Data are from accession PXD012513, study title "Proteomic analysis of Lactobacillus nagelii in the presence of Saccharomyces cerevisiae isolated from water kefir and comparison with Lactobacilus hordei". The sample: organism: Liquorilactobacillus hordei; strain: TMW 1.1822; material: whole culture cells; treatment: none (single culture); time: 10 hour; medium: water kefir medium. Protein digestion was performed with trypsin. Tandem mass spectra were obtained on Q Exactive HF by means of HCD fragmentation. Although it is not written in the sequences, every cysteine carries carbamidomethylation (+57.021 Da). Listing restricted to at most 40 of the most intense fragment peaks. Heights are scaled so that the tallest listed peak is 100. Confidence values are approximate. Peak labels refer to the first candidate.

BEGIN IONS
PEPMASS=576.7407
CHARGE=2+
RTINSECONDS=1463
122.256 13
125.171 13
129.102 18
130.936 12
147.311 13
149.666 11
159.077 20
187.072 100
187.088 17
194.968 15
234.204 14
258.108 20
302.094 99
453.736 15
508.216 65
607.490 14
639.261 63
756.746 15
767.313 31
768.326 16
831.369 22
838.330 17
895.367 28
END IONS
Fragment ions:
* 508.216 = y4
* 639.261 = y5 +M
* 767.313 = y6 +Q
* 895.367 = y8 +GA
* 187.072 = b2 +GE
* 258.108 = b3 +A
* 159.077 = a2
Putative peptide: GEAGAQMGM[+15.9949]ER
How sure: 0.98
Mods: oxidation on M9
Chemical formula: C43H73N15O18S2
Calculated monoisotopic mass: 1151.4699 Da
Precursor error: -2.7 ppm
Intensity explained: 50%
Backbone bonds with an ion: 5 of 10
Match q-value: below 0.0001
From protein: Uridylate kinase (pyrH, A0A3Q8CDF1)
Protein's organism: Liquorilactobacillus hordei